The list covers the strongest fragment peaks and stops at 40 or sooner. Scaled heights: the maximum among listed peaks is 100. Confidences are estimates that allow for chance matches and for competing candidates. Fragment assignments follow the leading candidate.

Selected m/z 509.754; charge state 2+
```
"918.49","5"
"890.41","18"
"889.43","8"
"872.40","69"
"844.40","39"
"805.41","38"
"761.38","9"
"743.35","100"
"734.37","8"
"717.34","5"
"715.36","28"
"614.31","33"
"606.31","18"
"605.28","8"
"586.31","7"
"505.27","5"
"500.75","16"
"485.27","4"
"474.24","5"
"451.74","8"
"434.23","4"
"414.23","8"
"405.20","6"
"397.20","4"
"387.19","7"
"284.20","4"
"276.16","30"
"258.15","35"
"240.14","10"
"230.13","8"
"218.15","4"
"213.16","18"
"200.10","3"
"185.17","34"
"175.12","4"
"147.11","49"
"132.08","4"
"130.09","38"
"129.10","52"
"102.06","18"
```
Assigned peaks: 102.06 (imm. E), 129.10 (y1-H2O), 130.09 (y1-NH3), 147.11 (y1), 230.13 (a2), 258.15 (y2-H2O), 276.16 (y2), 387.19 (y3-H2O), 397.20 (b3-NH3), 405.20 (y3), 414.23 (b3), 474.24 (y7^2+), 485.27 (b4), 500.75 (precursor-H2O^2+), 586.31 (a5), 605.28 (y5), 614.31 (b5), 715.36 (a6), 743.35 (b6), 761.38 (y6), 844.40 (a7), 872.40 (b7)
What it could be:
1. AWRAEEEK (99%)
Formula: C44H67N13O15
Matched intensity: 74%
Bond coverage: 7 of 7
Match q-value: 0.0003
From protein: nitrate reductase (quinone) (DEACI_1355, A0A8S0WF62)
Protein positions: 963-970
Probably co-isolated: VLAQTASEAK, charge 2, m/z 509.28; its peaks: 213.16 (b2), 218.15 (y2), 284.20 (b3), 434.23 (y4), 505.27 (y5), 606.31 (y6), 734.37 (y7), 805.41 (y8), 918.49 (y9)

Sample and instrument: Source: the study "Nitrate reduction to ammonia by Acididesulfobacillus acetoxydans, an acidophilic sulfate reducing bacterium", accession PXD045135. The sample derives from Acididesulfobacillus acetoxydans. The proteins had been digested by trypsin. Spectra were recorded on Orbitrap Exploris 480 using HCD fragmentation.